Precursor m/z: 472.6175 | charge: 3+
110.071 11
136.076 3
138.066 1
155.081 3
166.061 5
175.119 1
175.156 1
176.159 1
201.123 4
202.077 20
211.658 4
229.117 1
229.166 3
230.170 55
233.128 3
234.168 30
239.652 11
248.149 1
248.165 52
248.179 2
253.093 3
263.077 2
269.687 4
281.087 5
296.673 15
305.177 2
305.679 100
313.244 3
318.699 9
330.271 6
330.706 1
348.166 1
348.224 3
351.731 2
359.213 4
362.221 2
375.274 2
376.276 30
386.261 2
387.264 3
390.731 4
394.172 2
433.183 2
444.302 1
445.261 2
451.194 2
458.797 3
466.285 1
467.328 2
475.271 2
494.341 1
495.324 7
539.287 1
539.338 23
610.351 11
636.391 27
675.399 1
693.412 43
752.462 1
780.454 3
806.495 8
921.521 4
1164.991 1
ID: [TMT6plex]-KHDLGPYK[TMT6plex] - moderate, 70%; else K[TMT6plex]HDLGPYK[TMT6plex] - very low, 20%
The site of the modification is ambiguous.
Precursor neutral mass: 1414.831 Da
Assigned peaks (top candidate):
110.071 → H immonium
136.076 → Y immonium
155.081 → internal GP
201.123 → internal DL-CO
229.117 → internal DL
230.170 → tag ion
239.652 → b2-NH3^2
248.165 → b2^2
253.093 → internal HD
296.673 → b3-H2O^2
305.679 → b3^2
318.699 → y3^2
330.271 → a1
362.221 → b4^2
376.276 → y1
390.731 → b5^2
467.328 → a2
495.324 → b2
539.338 → y2
610.351 → b3
636.391 → y3
675.399 → y4-H2O
693.412 → y4
752.462 → a5
780.454 → b5
806.495 → y5
921.521 → y6

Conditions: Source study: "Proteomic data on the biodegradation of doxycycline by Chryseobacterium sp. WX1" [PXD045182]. Origin (species): Chryseobacterium sp. P567. Sample details: strain: WX1; material: cells; time: 24 h; medium: doxycycline degradation medium. Proteolytic enzyme: trypsin. MS2 spectra: HCD, acquired on Orbitrap Exploris 480.